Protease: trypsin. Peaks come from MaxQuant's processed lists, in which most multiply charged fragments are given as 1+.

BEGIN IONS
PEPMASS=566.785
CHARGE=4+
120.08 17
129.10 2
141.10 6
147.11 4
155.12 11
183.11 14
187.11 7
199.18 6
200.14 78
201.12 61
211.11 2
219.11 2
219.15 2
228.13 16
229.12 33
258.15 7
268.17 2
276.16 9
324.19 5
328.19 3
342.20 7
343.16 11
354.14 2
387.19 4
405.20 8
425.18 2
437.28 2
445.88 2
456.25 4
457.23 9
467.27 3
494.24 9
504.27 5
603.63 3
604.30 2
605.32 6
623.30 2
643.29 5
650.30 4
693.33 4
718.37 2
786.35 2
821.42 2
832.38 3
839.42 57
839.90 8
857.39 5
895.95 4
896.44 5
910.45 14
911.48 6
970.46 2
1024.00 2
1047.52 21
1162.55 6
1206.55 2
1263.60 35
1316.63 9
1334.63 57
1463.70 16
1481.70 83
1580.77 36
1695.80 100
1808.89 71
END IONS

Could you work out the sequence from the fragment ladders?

Taking the precursor at m/z 566.785 with its charge of 4+, we get a neutral mass of 2263.111 Da.

y series | from C-terminus | start H2O + H+ (19.018):
y1 147.11: +128.09 = K
y2 276.16: +129.05 = E
y3 405.20: +129.04 = E
y4 504.27: +99.07 = V
y5 605.32: +101.05 = T
y7 839.42: +234.10 = a gap (could be A + Y, or F + S, or H + P, in either order)
y8 910.45: +71.03 = A
y9 1047.52: +137.07 = H
y10 1162.55: +115.03 = D
y11 1263.60: +101.05 = T
y12 1334.63: +71.03 = A
y13 1481.70: +147.07 = F
y14 1580.77: +99.07 = V
y15 1695.80: +115.03 = D
y16 1808.89: +113.09 = L/I
From the final y ion to the whole peptide (MH+): 455.23 = a gap (residues unknown)

The b ladder begins at 1.007 (a proton) and is read from the N-terminus:
b2 228.13: +227.12 = a gap (could be A + R, or L/I + N, or Q + V, in either order)
b3 343.16: +115.03 = D
b4 456.25: +113.09 = L/I

Together the steps give {227.12}DLLDVFATDHA{234.10}TVEEK, with each open stretch written as its mass. Read L as L or I.

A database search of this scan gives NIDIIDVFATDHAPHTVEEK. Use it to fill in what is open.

227.12: NI, 227.127 by calculation
234.10: PH, 234.112 by calculation
Total: 2263.112 Da calculated, 2263.111 Da from the precursor.

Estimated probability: 99%
Peaks accounted for: 1695.80 is y15; 1481.70 is y13; 200.14 is a2; 1808.89 is y16; 201.12 is int(TV); 839.42 is y7; 1334.63 is y12; 1580.77 is y14; 1263.60 is y11; 229.12 is int(ID); 1047.52 is y9; 120.08 is F immonium; 1463.70 is y13-H2O; 228.13 is b2; 910.45 is y8; 183.11 is int(TV-H2O); 343.16 is b3; 457.23 is int(DIID); 276.16 is y2; 1316.63 is y12-H2O; 839.90 is y15-NH3 2+; 405.20 is y3; 258.15 is y2-H2O; 342.20 is int(IDI); 1162.55 is y10; 605.32 is y5; 504.27 is y4; 896.44 is y16-NH3 2+; 147.11 is y1; 895.95 is y16-H2O 2+; 456.25 is b4; 387.19 is y3-H2O; 328.19 is int(IDV); 603.63 is y16 3+; 354.14 is int(TDH); 821.42 is y7-H2O; 623.30 is y11-H2O 2+; 219.11 is int(FA); 129.10 is y1-H2O; 211.11 is b2-NH3